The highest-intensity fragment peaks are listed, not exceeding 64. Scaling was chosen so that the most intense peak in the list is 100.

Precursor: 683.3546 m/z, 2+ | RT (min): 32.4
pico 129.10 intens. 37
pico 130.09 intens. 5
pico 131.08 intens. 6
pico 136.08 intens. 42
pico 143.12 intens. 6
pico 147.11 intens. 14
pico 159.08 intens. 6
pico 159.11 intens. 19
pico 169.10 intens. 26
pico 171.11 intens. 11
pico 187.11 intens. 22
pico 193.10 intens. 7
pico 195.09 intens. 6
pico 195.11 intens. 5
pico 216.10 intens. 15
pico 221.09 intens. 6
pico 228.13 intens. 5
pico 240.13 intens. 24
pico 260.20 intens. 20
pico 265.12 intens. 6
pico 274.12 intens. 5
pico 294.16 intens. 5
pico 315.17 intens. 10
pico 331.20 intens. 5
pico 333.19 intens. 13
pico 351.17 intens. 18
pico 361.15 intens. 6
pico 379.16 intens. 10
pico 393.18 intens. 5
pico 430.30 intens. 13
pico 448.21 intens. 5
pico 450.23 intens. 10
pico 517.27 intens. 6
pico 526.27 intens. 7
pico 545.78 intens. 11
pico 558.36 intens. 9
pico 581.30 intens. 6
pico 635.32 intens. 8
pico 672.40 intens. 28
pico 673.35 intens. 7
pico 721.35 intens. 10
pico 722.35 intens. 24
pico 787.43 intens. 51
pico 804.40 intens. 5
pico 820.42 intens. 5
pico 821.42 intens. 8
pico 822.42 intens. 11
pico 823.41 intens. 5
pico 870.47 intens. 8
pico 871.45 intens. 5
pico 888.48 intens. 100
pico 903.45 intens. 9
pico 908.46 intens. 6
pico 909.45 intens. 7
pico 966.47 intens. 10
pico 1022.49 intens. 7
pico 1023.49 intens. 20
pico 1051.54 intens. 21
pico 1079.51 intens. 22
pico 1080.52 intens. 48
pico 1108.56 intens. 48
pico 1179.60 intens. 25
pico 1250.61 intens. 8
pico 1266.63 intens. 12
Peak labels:
- y1-H2O, 129.10
- y1-NH3, 130.09
- SA-CO internal, 131.08
- imm(Y), 136.08
- GI-CO internal, 143.12
- y1, 147.11
- SA internal, 159.08
- a2, 159.11
- b2-H2O, 169.10
- GI internal, 171.11
- b2, 187.11
- GY-CO internal, 193.10
- SAG internal, 216.10
- GY internal, 221.09
- b3-H2O, 240.13
- y2, 260.20
- YT internal, 265.12
- b4, 315.17
- SAGY internal, 379.16
- AGYT internal, 393.18
- y4, 430.30
- y9-H2O²⁺, 517.27
- y9²⁺, 526.27
- y10-H2O²⁺, 545.78
- y5, 558.36
- y11-H2O²⁺, 581.30
- y6, 672.40
- y7, 787.43
- y8-H2O, 870.47
- y8-NH3, 871.45
- y8, 888.48
- y9, 1051.54
- y10, 1108.56
- y11, 1179.60
- y12, 1266.63
Interpretation: VSAGYTN[+0.9840]NQGILK (95%)
Share of listed intensity explained: 68%
Backbone bonds with an ion: 11 of 12
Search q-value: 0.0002

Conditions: Taxonomy: Prevotella intermedia ATCC 25611 = DSM 20706. Sample details: strain: ATCC 25611. Digestion of the proteins employed trypsin. Acquisition instrument: Orbitrap Fusion Lumos.